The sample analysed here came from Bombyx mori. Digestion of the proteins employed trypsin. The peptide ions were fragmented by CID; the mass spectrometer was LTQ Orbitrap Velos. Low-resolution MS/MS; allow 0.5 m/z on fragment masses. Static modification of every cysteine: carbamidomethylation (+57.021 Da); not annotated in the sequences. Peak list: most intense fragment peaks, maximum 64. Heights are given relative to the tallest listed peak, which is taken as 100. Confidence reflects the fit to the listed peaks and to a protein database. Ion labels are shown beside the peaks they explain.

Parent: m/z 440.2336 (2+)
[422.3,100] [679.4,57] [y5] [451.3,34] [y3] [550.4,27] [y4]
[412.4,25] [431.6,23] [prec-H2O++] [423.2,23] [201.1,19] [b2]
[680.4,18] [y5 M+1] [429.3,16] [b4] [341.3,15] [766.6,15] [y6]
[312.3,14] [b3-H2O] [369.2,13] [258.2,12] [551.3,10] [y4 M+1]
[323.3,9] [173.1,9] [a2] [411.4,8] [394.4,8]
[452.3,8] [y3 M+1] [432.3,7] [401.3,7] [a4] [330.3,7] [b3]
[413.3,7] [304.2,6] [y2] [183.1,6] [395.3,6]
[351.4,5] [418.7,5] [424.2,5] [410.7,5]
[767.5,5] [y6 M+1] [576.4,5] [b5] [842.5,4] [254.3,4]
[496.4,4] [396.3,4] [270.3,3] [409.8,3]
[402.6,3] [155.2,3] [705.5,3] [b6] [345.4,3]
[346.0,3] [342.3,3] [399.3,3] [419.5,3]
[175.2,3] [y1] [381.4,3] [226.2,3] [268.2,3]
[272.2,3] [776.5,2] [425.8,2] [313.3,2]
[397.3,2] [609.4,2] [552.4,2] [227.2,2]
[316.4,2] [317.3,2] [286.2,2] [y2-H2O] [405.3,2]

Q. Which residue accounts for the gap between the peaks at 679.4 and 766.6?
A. Measured gap 87.2 versus residue mass 87.0: a match to serine (S).

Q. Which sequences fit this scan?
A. LSEVFER
Confidence in the match: very strong

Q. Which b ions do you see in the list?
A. b2, b3, b4, b5 and b6.

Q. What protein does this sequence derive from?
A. BAT2 N-terminal domain-containing protein (A0A8R2R4Q4), residues 698 to 704; it is shared, with other genes numbering 1.

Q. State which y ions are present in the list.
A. y1, y2, y3, y4, y5 and y6.